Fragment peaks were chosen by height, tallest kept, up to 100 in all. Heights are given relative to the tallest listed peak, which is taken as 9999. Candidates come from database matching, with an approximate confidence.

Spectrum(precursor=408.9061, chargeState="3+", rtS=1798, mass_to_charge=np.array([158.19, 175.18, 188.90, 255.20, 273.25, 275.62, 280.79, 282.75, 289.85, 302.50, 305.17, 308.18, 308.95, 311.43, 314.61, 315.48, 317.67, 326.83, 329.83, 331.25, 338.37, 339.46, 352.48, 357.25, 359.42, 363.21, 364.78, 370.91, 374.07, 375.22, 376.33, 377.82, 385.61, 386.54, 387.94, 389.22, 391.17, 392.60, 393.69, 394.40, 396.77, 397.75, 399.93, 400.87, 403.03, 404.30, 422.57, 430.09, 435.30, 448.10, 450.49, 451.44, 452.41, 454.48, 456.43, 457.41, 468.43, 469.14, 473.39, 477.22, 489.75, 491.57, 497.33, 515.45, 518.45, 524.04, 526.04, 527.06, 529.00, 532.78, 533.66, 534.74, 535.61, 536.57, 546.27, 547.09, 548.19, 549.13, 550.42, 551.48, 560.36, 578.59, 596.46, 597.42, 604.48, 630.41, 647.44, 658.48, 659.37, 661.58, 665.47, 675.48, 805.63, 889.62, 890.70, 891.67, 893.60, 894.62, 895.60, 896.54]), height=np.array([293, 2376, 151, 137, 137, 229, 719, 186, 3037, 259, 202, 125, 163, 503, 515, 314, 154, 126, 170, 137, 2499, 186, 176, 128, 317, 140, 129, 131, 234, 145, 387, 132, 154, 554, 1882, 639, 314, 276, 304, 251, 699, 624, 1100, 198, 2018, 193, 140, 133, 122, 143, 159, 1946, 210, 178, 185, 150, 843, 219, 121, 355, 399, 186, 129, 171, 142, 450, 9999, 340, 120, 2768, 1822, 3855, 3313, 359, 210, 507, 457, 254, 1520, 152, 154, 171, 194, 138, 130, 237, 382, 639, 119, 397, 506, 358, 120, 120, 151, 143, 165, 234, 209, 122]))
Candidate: [+304.2071]-VRDFLDR (confidence 0.98)
Formula: C48[13C]7H90N14[15N]2O15
Monoisotopic mass: 1223.6947 Da
Explained intensity: 38%
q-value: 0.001
Organism: Homo sapiens
Neutral mass: 1223.696 Da
Peak assignments: 526.04 -> b6(2+) | 289.85 -> y2 | 338.37 -> b3(2+) | 175.18 -> y1 | 550.42 -> y4 | 468.43 -> b5(2+) | 658.48 -> b3-NH3 | 665.47 -> y5 | 376.33 -> a1 | 675.48 -> b3 | 158.19 -> y1-NH3 | 551.48 -> y4 isotope | 659.37 -> b3-NH3 isotope

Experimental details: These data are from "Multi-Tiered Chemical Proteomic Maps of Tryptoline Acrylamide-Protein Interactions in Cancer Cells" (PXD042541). The biological source of the sample is Homo sapiens. Proteolysis was carried out with trypsin. The fragmentation method was CID. The fragment scans are low resolution (about ±0.5 m/z).